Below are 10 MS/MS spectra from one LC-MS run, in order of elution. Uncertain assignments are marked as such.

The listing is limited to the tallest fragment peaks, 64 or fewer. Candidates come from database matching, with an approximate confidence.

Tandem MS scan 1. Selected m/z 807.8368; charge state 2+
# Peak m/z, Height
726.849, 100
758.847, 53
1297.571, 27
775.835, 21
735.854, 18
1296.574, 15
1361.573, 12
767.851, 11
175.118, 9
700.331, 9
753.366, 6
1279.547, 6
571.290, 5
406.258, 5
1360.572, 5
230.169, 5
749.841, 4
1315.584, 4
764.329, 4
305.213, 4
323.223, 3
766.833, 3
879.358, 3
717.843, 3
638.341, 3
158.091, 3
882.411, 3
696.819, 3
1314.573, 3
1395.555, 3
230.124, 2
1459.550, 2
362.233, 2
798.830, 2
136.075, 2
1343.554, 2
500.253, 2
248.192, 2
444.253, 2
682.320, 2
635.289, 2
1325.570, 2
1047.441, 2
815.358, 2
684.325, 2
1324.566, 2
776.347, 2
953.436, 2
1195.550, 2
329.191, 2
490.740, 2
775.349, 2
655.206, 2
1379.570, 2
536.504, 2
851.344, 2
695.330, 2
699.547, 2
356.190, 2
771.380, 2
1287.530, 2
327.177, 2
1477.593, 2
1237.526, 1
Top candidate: [TMTpro]-TYS[Phospho]DEANQM[Oxidation]R
Match probability: 98%
Peak assignments: 136.075: immonium Y | 158.091: y1-NH3+ | 175.118: y1+ | 305.213: cleaved tag | 406.258: b1+ | 500.253: y4-CH4SO+ | 571.290: y5-CH4SO+ | 635.289: y5+ | 638.341: b3-H3PO4+ | 700.331: y6-CH4SO+ | 753.366: b4-H3PO4+ | 758.847: precursor-H3PO4++ | 764.329: y6+ | 775.835: precursor-CH4SO++ | 798.830: precursor-H2O++ | 815.358: y7-CH4SO+ | 851.344: b4+ | 879.358: y7+ | 882.411: b5-H3PO4+ | 953.436: b6-H3PO4+ | 1195.550: b8-H3PO4+

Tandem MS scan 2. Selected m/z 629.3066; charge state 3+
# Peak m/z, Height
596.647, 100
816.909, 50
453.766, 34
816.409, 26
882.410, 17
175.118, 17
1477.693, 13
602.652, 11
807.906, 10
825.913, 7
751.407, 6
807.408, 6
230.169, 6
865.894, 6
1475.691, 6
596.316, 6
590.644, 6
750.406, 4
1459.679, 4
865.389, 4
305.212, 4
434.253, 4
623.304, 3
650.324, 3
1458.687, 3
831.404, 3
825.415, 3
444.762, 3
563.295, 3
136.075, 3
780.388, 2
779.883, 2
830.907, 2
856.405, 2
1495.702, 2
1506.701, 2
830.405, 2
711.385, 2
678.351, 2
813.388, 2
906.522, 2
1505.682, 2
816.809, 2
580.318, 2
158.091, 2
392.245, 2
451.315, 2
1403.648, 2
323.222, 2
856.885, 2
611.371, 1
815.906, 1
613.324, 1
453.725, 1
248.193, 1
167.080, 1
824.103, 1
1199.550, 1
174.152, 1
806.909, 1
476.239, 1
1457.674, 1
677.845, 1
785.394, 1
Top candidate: [TMTpro]-EESYS[Phospho]PSK[TMTpro]DR
Match probability: 99%
Peak assignments: 136.075: immonium Y | 158.091: y1-NH3+ | 175.118: y1+ | 305.212: cleaved tag | 434.253: b1+ | 444.762: y5-H2O++ | 453.766: y5++ | 563.295: b2+ | 596.647: precursor-H3PO4+++ | 613.324: y8-H3PO4++ | 623.304: precursor-H2O+++ | 650.324: b3+ | 677.845: y9-H3PO4++ | 678.351: y9-H3PO4++ M+1 | 785.394: a4+ | 807.408: b9-H3PO4++ | 807.906: b9-H3PO4++ M+1 | 813.388: b4+ | 856.405: b9++ | 882.410: b5-H3PO4+ | 906.522: y5+

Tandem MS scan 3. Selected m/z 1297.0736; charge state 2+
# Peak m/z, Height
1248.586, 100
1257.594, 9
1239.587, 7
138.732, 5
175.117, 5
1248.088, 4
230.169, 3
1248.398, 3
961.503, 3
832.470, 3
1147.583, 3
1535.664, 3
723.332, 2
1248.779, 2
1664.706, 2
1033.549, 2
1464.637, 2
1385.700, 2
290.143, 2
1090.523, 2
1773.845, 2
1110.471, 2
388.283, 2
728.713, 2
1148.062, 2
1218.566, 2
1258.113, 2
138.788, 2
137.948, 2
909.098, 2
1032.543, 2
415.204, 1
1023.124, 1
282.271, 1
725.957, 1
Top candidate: [Acetyl]-VEK[TMTpro]EEAGGGIS[Phospho]EEEAAQYDR
Match probability: 90%
Peak assignments: 175.117: y1+ | 290.143: y2+ | 723.332: y6+ | 832.470: b4+ | 961.503: b5+ | 1032.543: b6+ | 1110.471: y9+ | 1248.088: precursor-H3PO4++ | 1385.700: b11-H3PO4+

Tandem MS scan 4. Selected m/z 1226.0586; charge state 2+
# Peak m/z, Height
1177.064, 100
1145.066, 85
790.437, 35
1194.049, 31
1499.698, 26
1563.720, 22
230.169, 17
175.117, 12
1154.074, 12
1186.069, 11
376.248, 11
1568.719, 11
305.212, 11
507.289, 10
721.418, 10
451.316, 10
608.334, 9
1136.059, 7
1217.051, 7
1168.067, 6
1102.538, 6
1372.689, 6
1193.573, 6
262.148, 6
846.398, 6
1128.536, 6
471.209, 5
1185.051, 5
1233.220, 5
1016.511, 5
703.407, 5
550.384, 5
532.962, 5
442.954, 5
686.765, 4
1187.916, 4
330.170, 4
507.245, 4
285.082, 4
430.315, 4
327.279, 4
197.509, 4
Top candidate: [TMTpro]-AMTLS[Phospho]PQEEVAAGQM[Oxidation]ASSSR
Match probability: 90%
Peak assignments: 175.117: y1+ | 262.148: y2+ | 305.212: cleaved tag | 376.248: b1+ | 507.245: y5+ | 507.289: b2+ | 608.334: b3+ | 703.407: b4-H2O+ | 721.418: b4+ | 790.437: b5-H3PO4+ | 846.398: y9-CH4SO+ | 1177.064: precursor-H3PO4++ | 1194.049: precursor-CH4SO++ | 1217.051: precursor-H2O++ | 1372.689: b10-H3PO4+ | 1499.698: y15-CH4SO+

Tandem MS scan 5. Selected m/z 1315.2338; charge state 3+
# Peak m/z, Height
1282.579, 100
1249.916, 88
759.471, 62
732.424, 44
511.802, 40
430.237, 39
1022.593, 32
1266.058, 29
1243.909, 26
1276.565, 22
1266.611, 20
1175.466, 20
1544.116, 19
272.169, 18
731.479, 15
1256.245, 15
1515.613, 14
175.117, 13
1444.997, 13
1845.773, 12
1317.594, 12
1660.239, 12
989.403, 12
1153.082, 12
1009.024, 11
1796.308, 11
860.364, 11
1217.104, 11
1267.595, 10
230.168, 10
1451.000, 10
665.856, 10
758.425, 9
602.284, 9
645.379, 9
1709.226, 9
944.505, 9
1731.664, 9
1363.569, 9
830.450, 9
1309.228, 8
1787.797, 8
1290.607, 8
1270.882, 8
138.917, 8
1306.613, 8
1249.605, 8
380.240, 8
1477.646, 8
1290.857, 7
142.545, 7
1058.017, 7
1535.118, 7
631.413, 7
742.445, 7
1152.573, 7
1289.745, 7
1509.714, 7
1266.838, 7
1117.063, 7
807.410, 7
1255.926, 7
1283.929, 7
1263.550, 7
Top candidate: [TMTpro]-GRLQPPS[Phospho]PLGPEGSVEESEAEAS[Phospho]GEEEEGDGTPR
Match probability: 99%
Peak assignments: 175.117: y1+ | 272.169: y2+ | 380.240: b4++ | 430.237: y4+ | 511.802: b7-H3PO4++ | 602.284: y6+ | 631.413: b3+ | 645.379: b10-H3PO4++ | 665.856: b9++ | 731.479: a4+ | 742.445: b4-NH3+ | 758.425: b12-H3PO4++ | 759.471: b4+ | 807.410: b12++ | 830.450: b14-H3PO4++ | 860.364: y8+ | 944.505: b16-H3PO4++ | 989.403: y9+ | 1009.024: b17-H3PO4++ | 1022.593: b7-H3PO4+ | 1058.017: b17++ | 1117.063: b19-H3PO4++ | 1152.573: b20-H3PO4++ | 1153.082: b20-H3PO4++ M+1 | 1175.466: y11+ | 1217.104: b21-H3PO4++ | 1282.579: precursor-H3PO4+++ | 1289.745: b10-H3PO4+ | 1309.228: precursor-H2O+++ | 1363.569: y27-H3PO4++ | 1515.613: y15-H3PO4+ | 1544.116: y30-H3PO4++ | 1731.664: y17-H3PO4+

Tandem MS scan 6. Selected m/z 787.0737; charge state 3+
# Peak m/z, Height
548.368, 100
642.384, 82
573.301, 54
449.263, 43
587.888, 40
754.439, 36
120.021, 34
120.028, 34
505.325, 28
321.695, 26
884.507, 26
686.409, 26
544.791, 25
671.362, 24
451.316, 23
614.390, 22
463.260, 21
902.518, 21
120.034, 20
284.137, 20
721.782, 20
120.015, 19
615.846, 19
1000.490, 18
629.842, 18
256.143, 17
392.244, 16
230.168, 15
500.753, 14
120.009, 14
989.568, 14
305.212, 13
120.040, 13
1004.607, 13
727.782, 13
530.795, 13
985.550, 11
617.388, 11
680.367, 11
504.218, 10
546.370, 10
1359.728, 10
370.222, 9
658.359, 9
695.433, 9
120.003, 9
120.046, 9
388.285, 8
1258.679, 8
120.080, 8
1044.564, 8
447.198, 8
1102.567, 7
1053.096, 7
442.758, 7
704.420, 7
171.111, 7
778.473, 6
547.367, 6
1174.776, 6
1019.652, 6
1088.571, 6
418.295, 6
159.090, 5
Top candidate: [TMTpro]-SLHPWYGITPTSS[Phospho]PK[TMTpro]
Match probability: 90%
Close rivals: [TMTpro]-SLHPWYGITPTS[Phospho]SPK[TMTpro] [10%]
Peak assignments (best match): 159.090: immonium W | 171.111: int(GI) | 256.143: int(PW-CO) | 284.137: int(PW) | 305.212: cleaved tag | 321.695: b3++ | 370.222: b4++ | 392.244: b1+ | 447.198: int(PWY) | 451.316: y1+ | 463.260: b5++ | 500.753: y6++ | 504.218: int(PWYG) | 505.325: b2+ | 544.791: b6++ | 548.368: y2+ | 573.301: b7++ | 614.390: a3+ | 617.388: y3-H3PO4+ | 629.842: b8++ | 642.384: b3+ | 671.362: b9-H2O++ | 680.367: b9++ | 704.420: y4-H3PO4+ | 902.518: y6-H3PO4+ | 1000.490: y6+ | 1088.571: b6+ | 1258.679: b8+ | 1359.728: b9+

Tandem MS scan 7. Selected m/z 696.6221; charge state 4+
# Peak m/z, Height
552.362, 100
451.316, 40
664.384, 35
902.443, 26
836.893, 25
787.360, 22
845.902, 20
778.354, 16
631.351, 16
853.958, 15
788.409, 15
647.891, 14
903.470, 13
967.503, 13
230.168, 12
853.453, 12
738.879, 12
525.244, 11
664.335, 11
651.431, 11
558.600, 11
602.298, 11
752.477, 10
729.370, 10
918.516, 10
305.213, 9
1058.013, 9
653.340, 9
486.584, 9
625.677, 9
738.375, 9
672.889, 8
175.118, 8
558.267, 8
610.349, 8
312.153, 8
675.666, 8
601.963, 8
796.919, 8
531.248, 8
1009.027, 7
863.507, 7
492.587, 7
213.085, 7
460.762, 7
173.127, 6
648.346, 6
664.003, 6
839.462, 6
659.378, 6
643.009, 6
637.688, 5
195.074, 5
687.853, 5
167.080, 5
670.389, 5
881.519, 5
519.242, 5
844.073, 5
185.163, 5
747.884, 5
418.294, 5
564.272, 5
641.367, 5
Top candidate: [TMTpro]-LSGGHS[Phospho]LHETSTVLVETVTK[TMTpro]
Match probability: 80%
Close rivals: [TMTpro]-LS[Phospho]GGHSLHETSTVLVETVTK[TMTpro] [10%]; [TMTpro]-LSGGHSLHET[Phospho]STVLVETVTK[TMTpro] [5%]
Peak assignments (best match): 305.213: cleaved tag | 418.294: b1+ | 451.316: y1+ | 531.248: b12+++ | 552.362: y2+ | 564.272: b13+++ | 601.963: b14+++ | 602.298: b14+++ M+1 | 651.431: y3+ | 653.340: b10-H3PO4++ | 752.477: y4+ | 787.360: b12-H2O++ | 796.919: b13-H3PO4++ | 836.893: b13-H2O++ | 845.902: b13++ | 853.453: b14-H3PO4++ | 853.958: b14-H3PO4++ M+1 | 863.507: y5-H2O+ | 881.519: y5+ | 902.443: b14++ | 967.503: b16-H3PO4++ | 1058.013: b17-H2O++

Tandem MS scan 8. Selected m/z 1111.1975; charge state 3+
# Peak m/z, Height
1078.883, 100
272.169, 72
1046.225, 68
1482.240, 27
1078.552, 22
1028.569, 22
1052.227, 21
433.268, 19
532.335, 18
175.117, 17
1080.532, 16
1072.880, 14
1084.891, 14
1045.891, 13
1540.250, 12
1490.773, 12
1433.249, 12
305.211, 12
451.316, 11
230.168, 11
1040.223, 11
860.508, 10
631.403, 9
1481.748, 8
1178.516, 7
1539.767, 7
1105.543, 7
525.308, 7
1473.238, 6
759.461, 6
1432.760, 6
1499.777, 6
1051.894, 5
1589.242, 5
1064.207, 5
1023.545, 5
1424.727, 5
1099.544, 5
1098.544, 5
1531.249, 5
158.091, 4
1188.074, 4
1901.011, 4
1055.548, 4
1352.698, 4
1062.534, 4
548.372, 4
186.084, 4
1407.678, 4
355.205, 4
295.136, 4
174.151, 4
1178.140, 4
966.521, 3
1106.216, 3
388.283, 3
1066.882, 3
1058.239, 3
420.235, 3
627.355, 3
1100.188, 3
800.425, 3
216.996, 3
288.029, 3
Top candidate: [TMTpro]-QVVQTPNT[Phospho]VLSTPFRTPSNGAEGLT[Phospho]PR
Match probability: 45%
Close rivals: [TMTpro]-QVVQTPNTVLSTPFRT[Phospho]PSNGAEGLT[Phospho]PR [25%]; [TMTpro]-QVVQT[Phospho]PNTVLSTPFRTPSNGAEGLT[Phospho]PR [10%]; [TMTpro]-QVVQTPNTVLST[Phospho]PFRTPSNGAEGLT[Phospho]PR [5%]; anything else [15%]
Peak assignments (best match): 158.091: y1-NH3+ | 175.117: y1+ | 272.169: y2+ | 305.211: cleaved tag | 355.205: y3-H3PO4+ | 433.268: b1+ | 525.308: y5-H3PO4+ | 532.335: b2+ | 631.403: b3+ | 759.461: b4+ | 860.508: b5+ | 1028.569: b16-H3PO4++ | 1078.552: precursor-H3PO4+++ | 1080.532: y11-H3PO4+ | 1178.516: y11+ | 1481.748: b25-H3PO4++ | 1482.240: b25-H3PO4++ M+1

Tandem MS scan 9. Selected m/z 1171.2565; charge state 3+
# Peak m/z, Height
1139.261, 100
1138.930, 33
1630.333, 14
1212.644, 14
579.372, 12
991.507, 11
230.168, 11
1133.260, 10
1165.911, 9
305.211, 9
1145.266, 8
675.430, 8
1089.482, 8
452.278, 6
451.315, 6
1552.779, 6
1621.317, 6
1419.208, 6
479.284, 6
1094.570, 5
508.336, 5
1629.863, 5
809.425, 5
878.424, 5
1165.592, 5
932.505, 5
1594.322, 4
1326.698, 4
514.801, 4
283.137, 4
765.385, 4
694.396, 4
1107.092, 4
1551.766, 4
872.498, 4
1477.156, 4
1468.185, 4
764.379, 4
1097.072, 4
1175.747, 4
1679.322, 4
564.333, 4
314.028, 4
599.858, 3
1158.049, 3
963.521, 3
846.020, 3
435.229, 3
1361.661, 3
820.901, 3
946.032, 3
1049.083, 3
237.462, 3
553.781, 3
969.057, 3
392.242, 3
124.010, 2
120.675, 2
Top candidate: [TMTpro]-FGS[Phospho]ADNIPNLK[TMTpro]DSLEEGQVDDAGK[TMTpro]
Match probability: 90%
Peak assignments: 305.211: cleaved tag | 451.315: y1+ | 452.278: b1+ | 508.336: y2+ | 579.372: y3+ | 694.396: y4+ | 764.379: b5-H3PO4+ | 809.425: y5+ | 878.424: b6-H3PO4+ | 991.507: b7-H3PO4+ | 1089.482: b7+ | 1551.766: y12+ | 1552.779: y12+ M+1

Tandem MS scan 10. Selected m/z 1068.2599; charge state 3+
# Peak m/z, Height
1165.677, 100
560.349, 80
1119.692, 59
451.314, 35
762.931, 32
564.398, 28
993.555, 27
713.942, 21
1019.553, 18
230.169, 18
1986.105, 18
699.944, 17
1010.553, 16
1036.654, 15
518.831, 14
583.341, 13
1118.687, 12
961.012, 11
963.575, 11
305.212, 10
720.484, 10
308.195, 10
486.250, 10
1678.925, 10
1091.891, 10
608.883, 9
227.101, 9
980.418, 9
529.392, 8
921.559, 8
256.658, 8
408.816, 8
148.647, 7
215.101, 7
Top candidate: [TMTpro]-DK[TMTpro]AIT[Phospho]PPLPESTVPFSNGVLK[TMTpro]
Match probability: 90%
Peak assignments: 227.101: int(PE) | 305.212: cleaved tag | 308.195: int(PPL) | 451.314: y1+ | 518.831: b4++ | 560.349: b5-H3PO4++ | 564.398: y2+ | 583.341: y8++ | 713.942: b8-H3PO4++ | 720.484: y4+ | 762.931: b8++ | 921.559: y6+ | 961.012: b12-H2O++ | 993.555: y16++ | 1010.553: b13-H2O++ | 1019.553: b13++ | 1036.654: b4+ | 1119.692: b5-H3PO4+ | 1165.677: y8+ | 1678.925: y13+ | 1986.105: y16+

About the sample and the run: Species in the dataset: Homo sapiens and Bos taurus. The study develops a post-labelling treatment to reverse over-labelling of serine, threonine and tyrosine residues by NHS-ester isobaric (TMT) reagents, aiming to improve identification and quantitation. A BSA/casein digest was treated with methanol, ammonium hydroxide, hydroxylamine or methylamine, and TMTpro-labelled Expi293 human cell peptides were quenched with Tris, hydroxylamine or methylamine, then pooled and phospho-enriched to test compatibility with phosphopeptides. Sample details: strain: Expi293; material: cell line tryptic peptides; treatment: pooled quench conditions; extract: phosphopeptide enriched (Zr IMAC); pooled channels: Tris, hydroxylamine, methylamine quench. Digested with trypsin. These are HCD spectra acquired on Orbitrap Ascend.